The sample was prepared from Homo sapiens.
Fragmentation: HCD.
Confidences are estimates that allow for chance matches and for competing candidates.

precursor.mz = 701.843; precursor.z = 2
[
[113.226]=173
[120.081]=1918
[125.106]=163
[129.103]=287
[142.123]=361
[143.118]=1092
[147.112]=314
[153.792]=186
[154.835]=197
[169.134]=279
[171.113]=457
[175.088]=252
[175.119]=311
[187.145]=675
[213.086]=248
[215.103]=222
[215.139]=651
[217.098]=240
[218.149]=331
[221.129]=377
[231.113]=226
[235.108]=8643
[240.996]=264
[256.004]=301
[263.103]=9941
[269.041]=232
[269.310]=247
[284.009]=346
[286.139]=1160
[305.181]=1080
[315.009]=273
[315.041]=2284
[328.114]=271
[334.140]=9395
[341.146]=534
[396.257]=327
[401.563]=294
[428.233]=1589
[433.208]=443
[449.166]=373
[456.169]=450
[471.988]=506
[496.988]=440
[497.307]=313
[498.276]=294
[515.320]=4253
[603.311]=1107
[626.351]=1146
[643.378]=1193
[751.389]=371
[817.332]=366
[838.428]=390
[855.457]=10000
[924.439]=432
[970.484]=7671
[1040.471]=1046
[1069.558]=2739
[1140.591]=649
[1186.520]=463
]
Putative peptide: DFAVDPDQPLSAK 0.90
Chemical formula: C62H95N15O22
Matched intensity: 83%
Protein's organism: Homo sapiens
Order not fixed by the main ion series: D1-F2, P6-D7, P9-L10
Peak labels: {"147.112": "y1", "218.149": "y2", "305.181": "y3", "515.320": "y5", "643.378": "y6", "855.457": "y8", "428.233": "y8++", "970.484": "y9", "1069.558": "y10", "1140.591": "y11", "263.103": "b2", "334.140": "b3", "433.208": "b4", "129.103": "y1-H2O", "497.307": "y5-H2O", "626.351": "y6-NH3", "838.428": "y8-NH3", "235.108": "a2", "143.118": "int AV-CO", "171.113": "int AV", "213.086": "int DP", "215.103": "int VD", "286.139": "int AVD", "328.114": "int DPD", "341.146": "int PDQ", "456.169": "int DPDQ", "120.081": "imm(F)"}